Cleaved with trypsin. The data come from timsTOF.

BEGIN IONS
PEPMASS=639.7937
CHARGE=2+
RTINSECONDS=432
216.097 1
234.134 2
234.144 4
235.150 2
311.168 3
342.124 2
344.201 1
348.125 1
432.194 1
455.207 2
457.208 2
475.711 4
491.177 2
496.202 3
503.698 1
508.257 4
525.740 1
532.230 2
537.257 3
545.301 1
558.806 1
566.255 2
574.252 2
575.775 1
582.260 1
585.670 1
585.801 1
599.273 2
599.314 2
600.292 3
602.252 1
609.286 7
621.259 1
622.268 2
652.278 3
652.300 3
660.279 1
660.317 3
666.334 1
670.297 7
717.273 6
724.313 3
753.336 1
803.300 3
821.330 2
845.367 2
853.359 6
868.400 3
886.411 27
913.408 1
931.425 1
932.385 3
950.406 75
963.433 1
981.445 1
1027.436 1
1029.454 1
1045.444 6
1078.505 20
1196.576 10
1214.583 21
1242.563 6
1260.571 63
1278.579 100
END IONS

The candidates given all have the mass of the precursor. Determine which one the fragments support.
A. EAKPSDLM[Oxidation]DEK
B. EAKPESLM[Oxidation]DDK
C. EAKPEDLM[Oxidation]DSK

Answer: C
Matched fragment ions of the b and y series: 4 for A, 5 for B and 10 for C.

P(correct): 0.99
Peaks accounted for:
ion	m/z
y2	234.144
y4	496.202
y5	609.286
y6	724.313
y7	853.359
y8	950.406
y8 2+	475.711
y9	1078.505
b6	670.297
b9	1045.444
y6-CH4SO	660.317
y8-CH4SO	886.411
y8-H2O	932.385
b3-H2O	311.168
b5-H2O	537.257
b6-H2O	652.300
b8-NH3 2+	457.208
b9-CH4SO	981.445
b9-H2O	1027.436
prec	1278.579
internal DLM[Oxidation]D	491.177
internal PEDLM[Oxidation]D	717.273